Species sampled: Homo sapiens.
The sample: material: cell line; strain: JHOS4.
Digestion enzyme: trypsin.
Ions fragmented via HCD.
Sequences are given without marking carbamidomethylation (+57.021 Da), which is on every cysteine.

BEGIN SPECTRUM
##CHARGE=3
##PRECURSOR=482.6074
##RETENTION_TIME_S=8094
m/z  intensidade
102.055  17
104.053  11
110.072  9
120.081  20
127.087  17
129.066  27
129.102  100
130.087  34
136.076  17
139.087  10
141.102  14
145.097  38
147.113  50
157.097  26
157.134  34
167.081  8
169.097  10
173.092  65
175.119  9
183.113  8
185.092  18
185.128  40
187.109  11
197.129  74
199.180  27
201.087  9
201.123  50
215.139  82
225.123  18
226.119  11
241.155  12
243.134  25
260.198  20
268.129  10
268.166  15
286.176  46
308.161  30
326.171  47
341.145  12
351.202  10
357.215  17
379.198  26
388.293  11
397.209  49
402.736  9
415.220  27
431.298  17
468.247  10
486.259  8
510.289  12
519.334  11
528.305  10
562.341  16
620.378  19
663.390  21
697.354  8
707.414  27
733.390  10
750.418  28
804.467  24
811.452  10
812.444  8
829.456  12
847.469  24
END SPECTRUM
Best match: EITALAPSTMK(+43.01)IK, 0.99
Modified residues: carbamylation on K11
Bond coverage: 10 of 12
Order taken from the database: E1-I2, T3-A4
Labelled peaks: 129.10 = y1-H2O+ | 215.14 = a2+ | 147.11 = y1+ | 397.21 = b4-H2O+ | 326.17 = b3-H2O+ | 286.18 = internal-ITA | 130.09 = y1-NH3+ | 750.42 = y6+ | 415.22 = b4+ | 243.13 = b2+ | 847.47 = y7+ | 663.39 = y5+ | 260.20 = y2+ | 225.12 = b2-H2O+ | 431.30 = y3+ | 357.22 = internal-TALA | 102.06 = a1+ | 562.34 = y4+ | 268.17 = internal-ITA-H2O | 510.29 = b5-H2O+ | 829.46 = y7-H2O+ | 104.05 = imm. M | 733.39 = y6-NH3+ | 528.31 = b5+